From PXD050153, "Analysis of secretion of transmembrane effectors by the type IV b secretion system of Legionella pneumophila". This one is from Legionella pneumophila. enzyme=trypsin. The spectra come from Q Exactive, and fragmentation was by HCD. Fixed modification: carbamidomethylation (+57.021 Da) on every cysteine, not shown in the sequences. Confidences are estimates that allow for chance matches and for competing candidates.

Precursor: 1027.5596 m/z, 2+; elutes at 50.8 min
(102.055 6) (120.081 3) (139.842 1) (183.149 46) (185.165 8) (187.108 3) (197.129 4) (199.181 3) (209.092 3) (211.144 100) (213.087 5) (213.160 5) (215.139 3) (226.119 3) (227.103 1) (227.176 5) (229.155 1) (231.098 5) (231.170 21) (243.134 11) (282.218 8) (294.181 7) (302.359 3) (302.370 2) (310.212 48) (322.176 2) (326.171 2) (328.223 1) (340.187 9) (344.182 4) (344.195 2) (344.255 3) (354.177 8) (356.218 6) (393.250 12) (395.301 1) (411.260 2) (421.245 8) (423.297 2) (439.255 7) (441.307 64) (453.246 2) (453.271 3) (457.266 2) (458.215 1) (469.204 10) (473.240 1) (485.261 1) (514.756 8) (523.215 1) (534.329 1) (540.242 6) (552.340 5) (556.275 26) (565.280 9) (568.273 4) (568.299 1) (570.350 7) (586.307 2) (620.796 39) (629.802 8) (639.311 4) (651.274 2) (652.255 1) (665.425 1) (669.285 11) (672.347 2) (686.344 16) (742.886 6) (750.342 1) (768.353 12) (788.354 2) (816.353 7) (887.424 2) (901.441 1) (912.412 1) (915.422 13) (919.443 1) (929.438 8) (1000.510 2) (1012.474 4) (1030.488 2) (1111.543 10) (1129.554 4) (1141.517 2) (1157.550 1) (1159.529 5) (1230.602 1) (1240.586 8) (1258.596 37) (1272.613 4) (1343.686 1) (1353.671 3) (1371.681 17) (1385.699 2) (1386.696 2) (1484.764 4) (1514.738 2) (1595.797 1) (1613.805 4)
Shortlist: {"VPQQDAEFLTEIIEPLVL": 0.50, "VPQQDAEFLTEIIEPLVI": 0.50}
The sequence fits with Ile and with Leu.
Neutral mass: 2053.105 Da
Fragment ions for the leading candidate: immonium E = 102.055, immonium F = 120.081, b2 = 197.129, y2-H2O = 213.160, y2 = 231.170, int(PLV) = 310.212, int(IEP-H2O) = 322.176, int(LTE-H2O) = 326.171, int(IEP) = 340.187, int(LTE) = 344.182, y3 = 344.255, int(PQQ) = 354.177, int(EII) = 356.218, y4-H2O = 423.297, int(EPLV) = 439.255, y4 = 441.307, b4 = 453.246, int(IIEP) = 453.271, int(LTEI) = 457.266, int(PQQD) = 469.204, int(EIIE) = 485.261, int(PQQDA) = 540.242, y5-H2O = 552.340, b5 = 568.273, y5 = 570.350, b6 = 639.311, y6-H2O = 665.425, int(PQQDAE) = 669.285, b7-H2O = 750.342, b7 = 768.353, a8 = 887.424, b8 = 915.422, b10-H2O = 1111.543, b10 = 1129.554, a11 = 1230.602, b11-H2O = 1240.586, b11 = 1258.596, a12 = 1343.686, b12-H2O = 1353.671, b12 = 1371.681, b13 = 1484.764, b14-H2O = 1595.797, b14 = 1613.805